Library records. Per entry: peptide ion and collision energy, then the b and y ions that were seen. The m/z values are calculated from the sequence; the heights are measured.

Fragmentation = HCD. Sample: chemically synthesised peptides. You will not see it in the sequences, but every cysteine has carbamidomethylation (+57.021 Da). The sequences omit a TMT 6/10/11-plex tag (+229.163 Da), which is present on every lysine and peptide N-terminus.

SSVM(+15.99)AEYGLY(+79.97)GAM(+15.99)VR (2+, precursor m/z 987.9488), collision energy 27
175.119:0.89 [y1]|274.187:0.27 [y2]|317.202:0.61 [b1]|404.234:0.43 [b2]|421.223:0.11 [y3]|
503.303:1.00 [b3]|549.281:0.26 [y5]|650.338:0.51 [b4]|721.375:0.33 [b5]|792.311:0.28 [y6]|
850.418:0.85 [b6]|962.417:0.97 [y8]|1013.481:0.62 [b7]|1070.503:0.15 [b8]|1125.480:0.64 [y9]|
1183.587:0.18 [b9]|1254.522:0.15 [y10]|1325.560:0.32 [y11]|1472.595:0.25 [y12]|1554.675:0.11 [b12]|
1658.695:0.10 [y14]|1800.779:0.17 [b14]

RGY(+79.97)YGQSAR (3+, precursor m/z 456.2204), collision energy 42
175.119:1.00 [y1]|193.639:0.11 [b1^2]|246.156:0.19 [y2]|333.188:0.34 [y3]|343.665:0.17 [b3^2]|
453.707:0.19 [b5^2]|461.247:0.20 [y4]|517.737:0.25 [b6^2]|518.268:0.51 [y5]|681.331:0.10 [y6]|
981.383:0.11 [y8]

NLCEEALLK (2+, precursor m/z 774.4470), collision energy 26
344.213:0.60 [b1]|376.276:1.00 [y1]|457.297:0.58 [b2]|489.360:0.58 [y2]|602.444:0.37 [y3]|
617.328:0.25 [b3]|673.481:0.51 [y4]|746.370:0.38 [b4]|802.524:0.39 [y5]|875.413:0.54 [b5]|
931.566:0.28 [y6]|946.450:0.50 [b6]|1059.534:0.70 [b7]|1091.597:0.61 [y7]|1172.618:0.61 [b8]|
1204.681:0.38 [y8]

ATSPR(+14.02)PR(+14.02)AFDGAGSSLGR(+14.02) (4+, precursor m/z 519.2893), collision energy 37
189.135:0.19 [y1]|223.640:0.01 [y4^2]|246.156:0.13 [y2]|267.156:0.02 [y5^2]|301.207:0.02 [b1]|
341.880:0.04 [b7^3]|359.240:0.16 [y3]|378.732:0.03 [b5^2]|402.255:0.02 [b2]|414.582:0.02 [b9^3]|
446.272:0.21 [y4]|452.924:1.00 [b10^3]|471.932:0.03 [b11^3]|489.287:0.11 [b3]|495.611:0.03 [b12^3]|
514.618:0.03 [b13^3]|529.290:0.04 [y15^3]|533.304:0.15 [y5]|543.628:0.03 [b14^3]|572.639:0.09 [b15^3]|
590.326:0.31 [y6]|610.334:0.05 [b16^3]|629.341:0.09 [b17^3]|659.847:0.12 [y13^2]|661.363:0.06 [y7]|
678.883:0.02 [b10^2]|718.384:0.44 [y8]|833.411:0.03 [y9]|858.455:0.02 [b15^2]

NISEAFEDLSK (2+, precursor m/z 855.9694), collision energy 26
344.213:0.31 [b1]|376.276:0.25 [y1]|457.297:0.50 [b2]|463.308:0.25 [y2]|544.329:0.12 [b3]|
576.392:1.00 [y3]|673.372:0.38 [b4]|691.419:0.25 [y4]|744.409:0.31 [b5]|820.461:0.19 [y5]|
891.477:0.19 [b6]|967.530:0.31 [y6]|1020.520:0.25 [b7]|1038.567:0.38 [y7]|1135.547:0.88 [b8]|
1167.609:0.12 [y8]|1248.631:0.19 [b9]|1254.641:0.50 [y9]|1335.663:0.12 [b10]|1367.726:0.19 [y10]

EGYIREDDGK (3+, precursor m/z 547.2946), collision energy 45
359.213:0.27 [b1]|376.276:0.73 [y1]|416.234:0.58 [b2]|424.745:0.11 [b5^2]|433.297:0.80 [y2]|
489.266:0.07 [b6^2]|531.293:0.08 [y7^2]|546.780:0.31 [b7^2]|548.324:0.50 [y3]|579.298:1.00 [b3]|
604.293:0.17 [b8^2]|641.335:0.14 [y9^2]|663.351:0.21 [y4]|692.382:0.26 [b4]|792.394:0.18 [y5]

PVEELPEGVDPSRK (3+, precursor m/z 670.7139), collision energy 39
358.734:1.00 [y4^2]|376.276:0.10 [y1]|426.291:0.06 [b2]|494.293:0.08 [y7^2]|555.334:0.09 [b3]|
607.341:0.06 [y9^2]|663.883:0.03 [y10^2]|684.377:0.26 [b4]|716.462:0.18 [y4]|728.404:0.01 [y11^2]|
792.925:0.02 [y12^2]|797.461:0.16 [b5]|987.578:0.01 [y7]|1023.556:0.02 [b7]|1080.578:0.01 [b8]|
1213.674:0.05 [y9]|1294.673:0.04 [b10]

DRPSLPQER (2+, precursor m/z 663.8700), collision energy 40
175.119:1.00 [y1]|304.162:0.07 [y2]|343.195:0.02 [b4^2]|345.197:0.34 [b1]|399.737:0.02 [b5^2]|
413.725:0.03 [y7^2]|432.220:0.02 [y3]|448.264:0.06 [b6^2]|491.775:0.57 [y8^2]|501.298:0.19 [b2]|
529.273:0.22 [y4]|576.814:0.17 [b8^2]|642.357:0.07 [y5]|685.383:0.03 [b4]|729.389:0.06 [y6]|
798.467:0.11 [b5]|826.442:0.77 [y7]|982.543:0.05 [y8]|1023.578:0.08 [b7]|1152.621:0.37 [b8]